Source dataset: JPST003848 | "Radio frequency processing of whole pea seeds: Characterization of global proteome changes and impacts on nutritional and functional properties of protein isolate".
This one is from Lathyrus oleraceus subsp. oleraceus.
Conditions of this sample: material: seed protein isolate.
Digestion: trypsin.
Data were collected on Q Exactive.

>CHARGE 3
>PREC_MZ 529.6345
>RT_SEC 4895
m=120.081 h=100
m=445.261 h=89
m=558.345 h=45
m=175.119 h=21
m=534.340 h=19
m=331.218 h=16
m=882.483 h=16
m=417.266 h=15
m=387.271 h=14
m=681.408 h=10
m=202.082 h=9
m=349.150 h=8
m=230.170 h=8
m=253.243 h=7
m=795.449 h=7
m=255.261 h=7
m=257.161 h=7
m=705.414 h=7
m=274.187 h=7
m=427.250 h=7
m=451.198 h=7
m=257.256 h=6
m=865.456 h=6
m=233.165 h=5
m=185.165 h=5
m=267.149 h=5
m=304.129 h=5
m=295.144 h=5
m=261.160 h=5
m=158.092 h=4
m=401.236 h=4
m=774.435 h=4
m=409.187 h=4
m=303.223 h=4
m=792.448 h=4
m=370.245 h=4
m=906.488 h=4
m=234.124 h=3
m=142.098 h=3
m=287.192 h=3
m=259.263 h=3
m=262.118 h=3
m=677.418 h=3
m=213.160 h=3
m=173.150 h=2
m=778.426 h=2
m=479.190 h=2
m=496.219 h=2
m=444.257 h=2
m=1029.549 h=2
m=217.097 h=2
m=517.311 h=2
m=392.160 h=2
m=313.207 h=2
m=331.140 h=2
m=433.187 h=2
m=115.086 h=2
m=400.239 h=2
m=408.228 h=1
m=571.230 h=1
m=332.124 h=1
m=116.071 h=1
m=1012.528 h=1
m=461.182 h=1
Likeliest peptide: (+229.16)-TNIFSNFFLVR
Conf.: confident, 99%
Molecular formula: C73[13C]4H116N17[15N]O18
Calculated monoisotopic mass: 1585.8820 Da
Precursor error: -0.2 ppm
Matched intensity: 88%
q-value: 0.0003
Source protein: NADPH-dependent aldehyde reductase 1 (KIW84_040221, A0A9D4X4R2)
Organism: Pisum sativum
Measured neutral mass: 1585.882 Da
Fragment annotation: 175.119: y1; 274.187: y2; 387.271: y3; 534.340: y4; 681.408: y5; 795.449: y6; 882.483: y7; 1029.549: y8; 331.218: b1; 445.261: b2; 558.345: b3; 705.414: b4; 792.448: b5; 906.488: b6; 158.092: y1-NH3; 257.161: y2-NH3; 370.245: y3-NH3; 517.311: y4-NH3; 778.426: y6-NH3; 865.456: y7-NH3; 1012.528: y8-NH3; 427.250: b2-H2O; 774.435: b5-H2O; 303.223: a1; 417.266: a2; 677.418: a4; 185.165: int(LV-CO); 202.082: int(SN); 213.160: int(LV); 233.165: int(IF-CO); 234.124: int(NF-CO); 261.160: int(IF); 262.118: int(NF); 267.149: int(FF-CO); 295.144: int(FF); 331.140: int(FSN-H2O); 349.150: int(FSN); 408.228: int(FFL); 409.187: int(NFF); 496.219: int(FSNF); 120.081: Imm-F; 230.170: tag ion